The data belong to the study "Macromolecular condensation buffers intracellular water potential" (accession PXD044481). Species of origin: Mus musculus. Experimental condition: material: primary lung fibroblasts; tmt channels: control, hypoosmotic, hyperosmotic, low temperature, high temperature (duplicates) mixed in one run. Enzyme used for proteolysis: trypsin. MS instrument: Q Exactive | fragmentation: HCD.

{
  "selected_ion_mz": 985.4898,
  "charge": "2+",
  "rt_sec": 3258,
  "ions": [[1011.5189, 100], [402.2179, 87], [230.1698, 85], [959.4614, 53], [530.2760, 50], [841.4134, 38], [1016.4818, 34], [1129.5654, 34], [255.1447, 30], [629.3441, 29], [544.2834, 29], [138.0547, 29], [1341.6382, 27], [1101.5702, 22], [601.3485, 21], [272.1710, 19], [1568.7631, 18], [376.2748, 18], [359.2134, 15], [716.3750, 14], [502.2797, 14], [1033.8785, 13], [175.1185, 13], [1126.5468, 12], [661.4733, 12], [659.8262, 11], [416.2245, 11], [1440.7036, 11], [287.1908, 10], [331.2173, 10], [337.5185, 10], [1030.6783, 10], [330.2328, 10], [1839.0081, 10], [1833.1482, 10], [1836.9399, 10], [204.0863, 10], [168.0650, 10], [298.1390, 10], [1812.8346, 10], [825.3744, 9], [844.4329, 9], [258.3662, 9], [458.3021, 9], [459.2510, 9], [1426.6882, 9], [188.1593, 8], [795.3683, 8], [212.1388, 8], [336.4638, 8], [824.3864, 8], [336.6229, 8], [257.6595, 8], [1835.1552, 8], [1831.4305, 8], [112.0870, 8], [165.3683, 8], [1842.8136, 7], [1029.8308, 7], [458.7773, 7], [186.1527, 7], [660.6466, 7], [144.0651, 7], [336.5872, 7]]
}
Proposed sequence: (+229.16)-GDQVSQN(+0.98)GLPAEQGSPR (99%)
Modified residues: a TMT 6/10/11-plex tag on the N-terminus and deamidation on N7
Measured neutral mass: 1968.965 Da
Fragment matches: 112.09 = Imm-R-NH3, 175.12 = y1, 230.17 = cleaved tag, 255.14 = y2-NH3, 272.17 = y2, 287.19 = b1, 298.14 = PAE internal, 402.22 = b2, 416.22 = y4, 502.28 = a3, 530.28 = b3, 544.28 = y5, 601.35 = a4, 629.34 = b4, 716.38 = b5, 824.39 = y8-NH3, 841.41 = y8, 844.43 = b6, 959.46 = b7, 1011.52 = y10, 1016.48 = b8, 1101.57 = a9, 1126.55 = y11, 1129.57 = b9, 1341.64 = y13, 1426.69 = b12, 1440.70 = y14, 1568.76 = y15